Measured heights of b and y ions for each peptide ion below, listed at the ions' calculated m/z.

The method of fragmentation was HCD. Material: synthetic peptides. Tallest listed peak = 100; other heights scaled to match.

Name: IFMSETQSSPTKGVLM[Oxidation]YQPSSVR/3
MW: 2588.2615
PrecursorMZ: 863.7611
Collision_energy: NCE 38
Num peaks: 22
175.119 31 y1
261.160 84 b2
274.187 7 y2
361.219 7 y3
392.200 4 b3
448.251 7 y4
545.304 100 y5
669.324 2 b12 2+
673.363 24 y6
690.869 5 y12 2+
789.919 8 y14 2+
833.435 2 y15 2+
836.426 40 y7
876.951 4 y16 2+
877.429 3 b16 2+
983.461 9 y8
991.504 3 y18 2+
1096.546 12 y9
1195.614 5 y10
1252.635 13 y11
1380.730 5 y12
1578.831 4 y14

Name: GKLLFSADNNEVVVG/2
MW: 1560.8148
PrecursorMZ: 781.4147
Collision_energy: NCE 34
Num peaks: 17
175.108 86 y2
186.124 56 b2
274.176 16 y3
299.208 20 b3
412.292 35 b4
530.775 17 b10 2+
559.360 40 b5
595.296 35 b11 2+
644.830 4 b12 2+
646.392 13 b6
717.429 21 b7
832.456 15 b8
946.499 18 b9
1060.542 33 b10
1189.585 100 b11
1288.653 63 b12
1387.722 18 b13

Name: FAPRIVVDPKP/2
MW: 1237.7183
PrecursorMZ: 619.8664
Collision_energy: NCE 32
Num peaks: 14
116.071 8 y1
219.113 2 b2
244.166 4 y2
341.218 27 y3
449.761 1 b8 2+
472.267 1 b4
498.287 1 b9 2+
562.335 1 b10 2+
585.351 1 b5
684.419 3 b6
783.488 7 b7
898.515 100 b8
995.567 4 b9
1123.662 2 b10

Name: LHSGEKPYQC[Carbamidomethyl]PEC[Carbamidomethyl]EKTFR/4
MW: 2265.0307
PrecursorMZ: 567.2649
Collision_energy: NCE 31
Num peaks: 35
175.119 9 y1
251.150 78 b2
276.169 3 y4 2+
322.187 4 y2
338.182 6 b3
375.201 3 b7 2+
420.705 11 y6 2+
423.235 18 y3
456.732 2 b8 2+
476.219 2 b12 3+
485.227 3 y7 2+
520.762 2 b9 2+
524.246 7 b5
533.753 25 y8 2+
538.906 12 y12 3+
551.330 10 y4
581.604 8 y13 3+
600.777 6 b10 2+
613.768 19 y9 2+
643.626 15 y15 3+
652.341 4 b6
672.637 100 y16 3+
677.798 7 y10 2+
680.373 9 y5
713.825 3 b12 2+
718.323 13 y17 3+
749.394 3 b7
759.329 9 y11 2+
807.856 51 y12 2+
840.403 12 y6
871.903 4 y13 2+
969.446 4 y7
1008.451 2 y16 2+
1066.499 20 y8
1226.529 5 y9

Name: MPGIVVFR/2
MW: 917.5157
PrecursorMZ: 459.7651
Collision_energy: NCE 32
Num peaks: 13
175.119 10 y1
229.101 6 b2
260.666 1 y4 2+
286.122 11 b3
317.208 1 y5 2+
322.187 7 y2
394.245 86 y7 2+
421.256 22 y3
498.274 1 b5
520.324 58 y4
633.408 21 y5
690.430 100 y6
787.482 75 y7

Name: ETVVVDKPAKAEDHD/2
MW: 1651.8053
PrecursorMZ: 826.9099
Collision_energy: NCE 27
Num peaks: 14
271.104 48 y2
330.166 69 b3
386.131 24 y3
429.234 78 b4
528.303 24 b5
612.796 18 y11 2+
662.331 43 y12 2+
711.865 38 y13 2+
760.391 65 b14 2+
882.395 100 y8
1010.490 55 y9
1125.517 64 y10
1224.585 64 y11
1382.716 29 b13

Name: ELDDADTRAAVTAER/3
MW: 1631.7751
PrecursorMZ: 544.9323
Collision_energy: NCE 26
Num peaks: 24
175.119 3 y1
238.627 4 y4 2+
243.134 6 b2
288.161 3 y5 2+
304.162 2 y2
323.680 1 y6 2+
358.161 1 b3
375.199 7 y3
437.249 4 y8 2+
473.188 1 b4
476.246 26 y4
487.773 46 y9 2+
494.223 1 b9 2+
529.741 1 b10 2+
545.286 66 y10 2+
575.315 16 y5
580.805 43 y11 2+
638.318 43 y12 2+
646.352 4 y6
659.252 1 b6
695.831 100 y13 2+
717.389 2 y7
752.374 4 y14 2+
1058.475 1 b10

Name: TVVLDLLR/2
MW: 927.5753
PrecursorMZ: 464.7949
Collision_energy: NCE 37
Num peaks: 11
175.119 36 y1
201.123 67 b2
288.203 6 y2
300.192 5 b3
315.203 1 y5 2+
401.287 63 y3
413.276 5 b4
516.314 35 y4
629.398 50 y5
728.466 100 y6
827.535 3 y7

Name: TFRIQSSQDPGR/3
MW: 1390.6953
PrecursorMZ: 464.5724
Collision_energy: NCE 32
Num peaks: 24
165.100 5 y3 2+
175.119 9 y1
203.116 1 b3 2+
222.614 1 y4 2+
232.140 3 y2
249.123 2 b2
286.643 1 y5 2+
323.687 3 b5 2+
329.193 100 y3
367.203 1 b6 2+
405.224 7 b3
410.719 1 b7 2+
444.220 9 y4
518.309 5 b4
572.279 13 y5
645.831 5 y11 2+
646.367 11 b5
659.311 5 y6
733.399 5 b6
746.343 6 y7
820.431 4 b7
948.490 1 b8
987.485 1 y9
1063.517 1 b9

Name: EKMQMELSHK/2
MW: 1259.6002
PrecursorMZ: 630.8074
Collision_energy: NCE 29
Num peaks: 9
147.113 42 y1
284.172 15 y2
371.204 10 y3
389.185 15 b3
484.288 9 y4
566.286 34 y9 2+
744.371 44 y6
872.429 39 y7
1003.470 100 y8